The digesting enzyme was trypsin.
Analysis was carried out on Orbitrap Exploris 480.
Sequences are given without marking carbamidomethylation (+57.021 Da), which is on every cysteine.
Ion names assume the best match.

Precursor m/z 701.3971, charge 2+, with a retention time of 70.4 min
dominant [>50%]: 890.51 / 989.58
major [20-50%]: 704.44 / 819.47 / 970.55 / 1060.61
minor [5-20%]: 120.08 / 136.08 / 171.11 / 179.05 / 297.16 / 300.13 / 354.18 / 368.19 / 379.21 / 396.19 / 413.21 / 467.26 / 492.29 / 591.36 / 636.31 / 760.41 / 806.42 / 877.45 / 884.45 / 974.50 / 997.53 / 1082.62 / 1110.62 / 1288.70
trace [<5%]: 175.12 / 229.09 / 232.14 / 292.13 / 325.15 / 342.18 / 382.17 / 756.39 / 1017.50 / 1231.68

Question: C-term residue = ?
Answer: Arginine, i.e. R.

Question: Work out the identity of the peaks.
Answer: 175.12 y1 +R; 232.14 y2 +G; 379.21 y3 +F; 492.29 y4 +I; 591.36 y5 +V; 704.44 y6 +I; 819.47 y7 +D; 890.51 y8 +A; 989.58 y9 +V; 1060.61 y10 +A; 1231.68 y12 +GN; 1288.70 y13 +G; 171.11 b2 +LG; 342.18 b4 +GN; 413.21 b5 +A; 325.15 b4-17; 396.19 b5-17; 229.09 internal GGN; 300.13 internal GGNA; 120.08 immonium F

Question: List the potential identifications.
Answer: LGGNAVADIVIFGR
How sure: confident
Alternatives: none found
Likely interfering peptide: EFDYAIIDCPAGIEQGFR (3+), giving 636.31 y5; 806.42 y7; 877.45 y8; 974.50 y9